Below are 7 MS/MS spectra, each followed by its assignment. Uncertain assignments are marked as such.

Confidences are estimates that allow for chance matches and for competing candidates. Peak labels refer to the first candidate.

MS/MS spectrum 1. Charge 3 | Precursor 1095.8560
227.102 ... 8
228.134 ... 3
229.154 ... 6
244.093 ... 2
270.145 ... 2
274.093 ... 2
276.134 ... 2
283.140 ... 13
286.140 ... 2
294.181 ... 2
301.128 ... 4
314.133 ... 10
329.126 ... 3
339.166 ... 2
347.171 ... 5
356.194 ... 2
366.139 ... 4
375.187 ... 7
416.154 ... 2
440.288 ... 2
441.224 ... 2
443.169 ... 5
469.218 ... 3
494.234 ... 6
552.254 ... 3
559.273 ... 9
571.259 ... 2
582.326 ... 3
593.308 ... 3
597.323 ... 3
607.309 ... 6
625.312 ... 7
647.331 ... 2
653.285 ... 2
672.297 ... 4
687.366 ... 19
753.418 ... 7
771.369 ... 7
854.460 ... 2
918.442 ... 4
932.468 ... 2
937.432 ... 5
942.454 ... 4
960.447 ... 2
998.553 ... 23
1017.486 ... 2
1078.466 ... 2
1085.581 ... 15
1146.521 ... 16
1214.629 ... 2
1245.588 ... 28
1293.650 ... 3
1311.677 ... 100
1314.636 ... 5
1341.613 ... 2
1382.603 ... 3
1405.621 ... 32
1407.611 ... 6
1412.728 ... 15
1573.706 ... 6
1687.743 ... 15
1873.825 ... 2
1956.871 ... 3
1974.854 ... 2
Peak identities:
* 375.187 = y_4
* 559.273 = y_6
* 687.366 = y_7
* 998.553 = y_10
* 1085.581 = y_11
* 1214.629 = y_12
* 1311.677 = y_13
* 1412.728 = y_14
* 347.171 = b_3
* 494.234 = b_4
* 593.308 = b_5
* 960.447 = b_8
* 1017.486 = b_9
* 1146.521 = b_10
* 1245.588 = b_11
* 1405.621 = b_12
* 1573.706 = b_14
* 1687.743 = b_15
* 1873.825 = b_16
* 937.432 = b_16 2+
* 1974.854 = b_17
* 1293.650 = y_13-H2O
* 647.331 = y_13-H2O 2+
* 932.468 = y_18-NH3 2+
* 942.454 = b_8-H2O
* 1956.871 = b_17-H2O
* 227.102 = int. PE
* 270.145 = int. PTA
* 276.134 = int. FQ
* 283.140 = int. PAN
* 286.140 = int. GEV
* 301.128 = int. NW
* 314.133 = int. PES
* 329.126 = int. C[+57.0215]PA
* 440.288 = int. PTIK
* 443.169 = int. C[+57.0215]PAN
* 469.218 = int. PANW
Likeliest peptide: AFQFVETHGEVC[+57.0215]PANWTPESPTIKPSPTAS
Estimated probability: 0.99
Elemental formula: C147H217N37O47S; Explained intensity: 80%

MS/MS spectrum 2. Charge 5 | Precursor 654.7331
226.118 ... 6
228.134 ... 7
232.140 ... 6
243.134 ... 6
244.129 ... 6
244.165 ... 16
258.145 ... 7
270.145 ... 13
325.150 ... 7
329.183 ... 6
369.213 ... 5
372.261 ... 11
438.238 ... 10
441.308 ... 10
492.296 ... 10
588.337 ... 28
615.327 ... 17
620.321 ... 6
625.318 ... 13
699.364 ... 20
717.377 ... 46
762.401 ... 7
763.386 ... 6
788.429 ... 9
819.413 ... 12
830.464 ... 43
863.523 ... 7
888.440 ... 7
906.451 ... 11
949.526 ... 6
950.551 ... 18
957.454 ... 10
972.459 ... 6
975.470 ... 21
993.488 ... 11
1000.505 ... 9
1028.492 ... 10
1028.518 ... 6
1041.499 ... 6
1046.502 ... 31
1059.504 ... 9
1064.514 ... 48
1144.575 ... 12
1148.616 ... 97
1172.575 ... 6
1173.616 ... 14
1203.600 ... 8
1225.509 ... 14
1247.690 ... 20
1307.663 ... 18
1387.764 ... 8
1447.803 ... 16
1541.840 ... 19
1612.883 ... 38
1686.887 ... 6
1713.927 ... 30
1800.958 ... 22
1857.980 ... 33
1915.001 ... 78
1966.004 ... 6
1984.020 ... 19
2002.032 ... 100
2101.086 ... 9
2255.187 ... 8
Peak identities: nothing assigned
Likeliest peptide: no peptide assigned

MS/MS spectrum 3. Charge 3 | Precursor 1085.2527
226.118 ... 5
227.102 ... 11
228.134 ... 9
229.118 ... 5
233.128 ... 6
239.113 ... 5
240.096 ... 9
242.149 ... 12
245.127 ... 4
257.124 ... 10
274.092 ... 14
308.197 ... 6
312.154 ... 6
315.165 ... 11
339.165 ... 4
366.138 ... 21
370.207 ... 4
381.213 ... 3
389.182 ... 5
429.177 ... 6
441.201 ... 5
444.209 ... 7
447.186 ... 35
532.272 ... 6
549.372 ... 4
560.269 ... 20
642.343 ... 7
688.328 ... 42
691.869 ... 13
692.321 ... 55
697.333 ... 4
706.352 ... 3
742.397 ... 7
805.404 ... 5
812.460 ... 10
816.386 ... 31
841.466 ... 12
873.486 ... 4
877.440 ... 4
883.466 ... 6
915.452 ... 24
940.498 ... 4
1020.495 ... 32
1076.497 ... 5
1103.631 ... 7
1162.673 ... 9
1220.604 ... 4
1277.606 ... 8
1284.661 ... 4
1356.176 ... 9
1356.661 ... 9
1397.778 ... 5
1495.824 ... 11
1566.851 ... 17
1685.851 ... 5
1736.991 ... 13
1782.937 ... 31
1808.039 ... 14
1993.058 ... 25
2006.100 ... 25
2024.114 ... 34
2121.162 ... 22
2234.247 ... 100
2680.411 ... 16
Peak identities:
* 1020.495 = y_9
* 549.372 = b_5
* 1162.673 = b_11
* 812.460 = b_15 2+
* 1736.991 = b_16
* 1808.039 = b_17
* 2024.114 = b_19
* 2121.162 = b_20
* 2234.247 = b_21
* 2680.411 = b_25
* 315.165 = y_3-H2O
* 444.209 = y_4-NH3
* 2006.100 = b_19-H2O
* 308.197 = int. LPP
* 370.207 = int. LQQ
* 447.186 = int. PFSD
* 560.269 = int. PFSDL
* 688.328 = int. PFSDLQ
Likeliest peptide: KLPPLPSLTSQPHQVLASEPIPFSDLQQVS
Estimated probability: 0.90
Elemental formula: C148H237N37O45; Explained intensity: 46%

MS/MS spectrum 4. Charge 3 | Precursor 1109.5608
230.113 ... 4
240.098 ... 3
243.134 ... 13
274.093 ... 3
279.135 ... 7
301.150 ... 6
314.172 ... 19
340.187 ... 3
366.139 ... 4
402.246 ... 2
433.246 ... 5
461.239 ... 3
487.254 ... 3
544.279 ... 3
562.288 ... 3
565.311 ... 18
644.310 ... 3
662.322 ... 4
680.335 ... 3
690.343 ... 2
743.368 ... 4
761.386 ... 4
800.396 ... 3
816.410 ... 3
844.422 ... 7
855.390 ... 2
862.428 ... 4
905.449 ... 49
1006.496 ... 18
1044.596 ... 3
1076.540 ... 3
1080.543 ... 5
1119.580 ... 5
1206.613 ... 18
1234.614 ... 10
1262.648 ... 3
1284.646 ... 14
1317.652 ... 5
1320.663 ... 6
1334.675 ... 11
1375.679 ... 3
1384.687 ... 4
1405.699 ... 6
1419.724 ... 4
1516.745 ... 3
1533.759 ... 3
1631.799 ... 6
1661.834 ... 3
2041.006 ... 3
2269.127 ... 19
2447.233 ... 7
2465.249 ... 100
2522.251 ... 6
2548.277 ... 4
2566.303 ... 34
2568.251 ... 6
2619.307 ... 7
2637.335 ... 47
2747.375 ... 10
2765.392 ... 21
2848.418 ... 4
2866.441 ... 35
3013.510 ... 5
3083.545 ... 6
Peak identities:
* 402.246 = y_3
* 565.311 = y_4
* 680.335 = y_5
* 905.449 = y_7
* 1006.496 = y_8
* 1119.580 = y_9
* 1206.613 = y_10
* 1334.675 = y_11
* 1405.699 = y_12
* 1533.759 = y_13
* 1661.834 = y_14
* 2269.127 = y_19
* 2465.249 = y_21
* 2566.303 = y_22
* 2637.335 = y_23
* 2765.392 = y_24
* 2866.441 = y_25
* 3013.510 = y_26
* 243.134 = b_2
* 314.172 = b_3
* 461.239 = b_4
* 562.288 = b_5
* 690.343 = b_6
* 761.386 = b_7
* 862.428 = b_8
* 1419.724 = b_13
* 662.322 = y_5-H2O
* 1317.652 = y_11-NH3
* 1516.745 = y_13-NH3
* 2447.233 = y_21-H2O
* 2548.277 = y_22-H2O
* 2619.307 = y_23-H2O
* 2747.375 = y_24-H2O
* 2848.418 = y_25-H2O
* 544.279 = b_5-H2O
* 743.368 = b_7-H2O
* 844.422 = b_8-H2O
* 433.246 = a_4
* 230.113 = int. TQ
* 301.150 = int. TQA
Likeliest peptide: LEAFTQATPVPLEFVQQAQSLTPQDYNLR with a sodium ion in place of a proton (+21.982 Da); the site is not settled
Estimated probability: 0.90

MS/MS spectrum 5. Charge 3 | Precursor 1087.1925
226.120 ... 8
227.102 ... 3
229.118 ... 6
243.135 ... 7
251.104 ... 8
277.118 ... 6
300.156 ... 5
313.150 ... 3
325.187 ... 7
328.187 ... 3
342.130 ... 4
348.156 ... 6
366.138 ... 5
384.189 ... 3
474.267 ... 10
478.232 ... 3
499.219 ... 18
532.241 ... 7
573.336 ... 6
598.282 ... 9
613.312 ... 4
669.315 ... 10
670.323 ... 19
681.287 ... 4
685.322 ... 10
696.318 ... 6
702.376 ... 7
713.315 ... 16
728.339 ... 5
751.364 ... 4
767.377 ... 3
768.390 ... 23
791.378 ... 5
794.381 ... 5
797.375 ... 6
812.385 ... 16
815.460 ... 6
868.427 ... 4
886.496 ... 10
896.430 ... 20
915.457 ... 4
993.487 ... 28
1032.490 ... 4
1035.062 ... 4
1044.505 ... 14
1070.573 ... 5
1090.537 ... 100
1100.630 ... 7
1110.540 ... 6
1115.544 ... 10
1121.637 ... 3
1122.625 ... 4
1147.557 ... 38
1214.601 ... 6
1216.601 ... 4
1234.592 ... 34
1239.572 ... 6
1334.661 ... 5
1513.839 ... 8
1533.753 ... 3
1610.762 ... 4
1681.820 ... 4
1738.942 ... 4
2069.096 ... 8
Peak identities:
* 613.312 = y_5
* 728.339 = y_6
* 896.430 = y_8
* 993.487 = y_9
* 1090.537 = y_10
* 1147.557 = y_11
* 1234.592 = y_12
* 1533.753 = y_15
* 767.377 = y_15 2+
* 251.104 = b_2
* 713.315 = b_6
* 812.385 = b_7
* 532.241 = b_5-H2O
* 794.381 = b_7-H2O
* 685.322 = a_6
* 229.118 = int. DL
* 243.135 = int. IE
* 277.118 = int. FE
* 300.156 = int. IEG
* 313.150 = int. PSQ
* 348.156 = int. FEA
* 384.189 = int. PSQA
* 478.232 = int. PPPAD
* 499.219 = int. PSQAD
* 598.282 = int. PSQADV
Likeliest peptide: SYIEGYVPSQADVAVFEAVSGPPPADLC[+57.0215]HAL
Estimated probability: 0.90
Elemental formula: C147H219N35O47S; Explained intensity: 58%

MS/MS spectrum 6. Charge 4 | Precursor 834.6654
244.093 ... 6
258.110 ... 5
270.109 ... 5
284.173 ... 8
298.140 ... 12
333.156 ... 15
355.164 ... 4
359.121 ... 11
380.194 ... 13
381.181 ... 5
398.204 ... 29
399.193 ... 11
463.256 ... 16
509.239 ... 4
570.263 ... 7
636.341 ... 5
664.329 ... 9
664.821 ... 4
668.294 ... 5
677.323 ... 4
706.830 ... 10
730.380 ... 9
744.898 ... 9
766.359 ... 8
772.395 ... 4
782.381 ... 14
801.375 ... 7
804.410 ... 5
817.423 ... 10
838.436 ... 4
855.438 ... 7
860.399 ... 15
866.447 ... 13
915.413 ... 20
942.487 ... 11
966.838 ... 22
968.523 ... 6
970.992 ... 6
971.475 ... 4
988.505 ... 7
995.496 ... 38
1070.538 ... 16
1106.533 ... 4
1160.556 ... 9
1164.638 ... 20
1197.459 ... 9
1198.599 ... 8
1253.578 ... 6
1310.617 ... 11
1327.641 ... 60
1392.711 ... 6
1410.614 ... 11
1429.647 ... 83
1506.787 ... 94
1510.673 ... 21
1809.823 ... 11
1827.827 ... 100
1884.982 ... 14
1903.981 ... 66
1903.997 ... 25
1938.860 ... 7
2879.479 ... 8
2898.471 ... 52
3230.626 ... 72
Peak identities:
* 284.173 = y_2
* 772.395 = y_7
* 333.156 = b_3
* 942.487 = b_9
* 1070.538 = b_10
* 1198.599 = b_11
* 1327.641 = b_12
* 664.329 = b_12 2+
* 855.438 = b_24 3+
* 1310.617 = b_12-NH3
Likeliest peptide: GFQPSRPTAQQEPDGKPASSPVIM[+57.0215]ASQTTHK
Estimated probability: 0.30
Next best: GFQPSRPTAQQEPDGK[+57.0215]PASSPVIMASQTTHK 0.05
The peaks do not settle the modification site.

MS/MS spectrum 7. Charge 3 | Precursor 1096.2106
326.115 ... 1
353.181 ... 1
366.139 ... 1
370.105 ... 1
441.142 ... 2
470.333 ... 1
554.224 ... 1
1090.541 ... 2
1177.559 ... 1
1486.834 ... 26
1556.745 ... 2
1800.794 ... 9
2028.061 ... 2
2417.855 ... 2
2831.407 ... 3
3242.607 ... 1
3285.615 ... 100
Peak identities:
* 1486.834 = y_13
* 2028.061 = y_18
* 1800.794 = b_15
* 1556.745 = b_27 2+
* 1090.541 = precursor-NH3 3+
Likeliest peptide: IPEDEIWQPEPESLDVPARPITSTFLER + a sodium ion in place of a proton (+21.982 Da) (site open)
Estimated probability: 0.35

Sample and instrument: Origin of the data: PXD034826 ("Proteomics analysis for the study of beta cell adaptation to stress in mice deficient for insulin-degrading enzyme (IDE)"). The sample comes from Mus musculus. The digesting enzyme was trypsin. Spectrometer: timsTOF. Multiply charged fragments may be listed at their singly charged m/z, since the data were charge-deconvoluted.